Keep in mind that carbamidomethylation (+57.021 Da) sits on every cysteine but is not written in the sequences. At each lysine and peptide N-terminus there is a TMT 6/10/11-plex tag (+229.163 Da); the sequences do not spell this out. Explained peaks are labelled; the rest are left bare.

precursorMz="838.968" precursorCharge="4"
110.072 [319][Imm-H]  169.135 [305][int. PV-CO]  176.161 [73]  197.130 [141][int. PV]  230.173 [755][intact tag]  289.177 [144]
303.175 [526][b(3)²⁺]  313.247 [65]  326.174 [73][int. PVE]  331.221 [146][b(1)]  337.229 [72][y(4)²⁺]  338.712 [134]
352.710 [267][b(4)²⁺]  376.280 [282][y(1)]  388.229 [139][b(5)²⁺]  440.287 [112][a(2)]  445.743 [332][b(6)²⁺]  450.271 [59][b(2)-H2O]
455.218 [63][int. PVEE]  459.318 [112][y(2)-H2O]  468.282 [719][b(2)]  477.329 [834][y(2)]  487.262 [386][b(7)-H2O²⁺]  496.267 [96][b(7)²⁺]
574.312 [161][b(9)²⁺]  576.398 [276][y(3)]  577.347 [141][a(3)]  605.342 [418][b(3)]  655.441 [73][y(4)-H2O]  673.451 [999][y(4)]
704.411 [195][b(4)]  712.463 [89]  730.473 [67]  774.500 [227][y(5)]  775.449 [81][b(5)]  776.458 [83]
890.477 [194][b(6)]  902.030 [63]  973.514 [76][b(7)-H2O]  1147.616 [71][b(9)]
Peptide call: THHVADTVGLM[Oxidation]TKPVEECVTPVTK
Est. probability: 0.80
Other possibilities: THHVADTVGLMTKP[Oxidation]VEECVTPVTK [0.20]
These differ only in where the modification sits.
Protein's organism: Desulfitobacterium hafniense

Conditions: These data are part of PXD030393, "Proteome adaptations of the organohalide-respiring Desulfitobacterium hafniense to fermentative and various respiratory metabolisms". Sample from Desulfitobacterium hafniense DCB-2. Conditions of this sample: strain: DCB-2; material: cells; extract: OFF-Gel peptide fraction; fraction: 07. The proteins were cleaved with trypsin. Instrument = Orbitrap Fusion Lumos; fragmentation = HCD.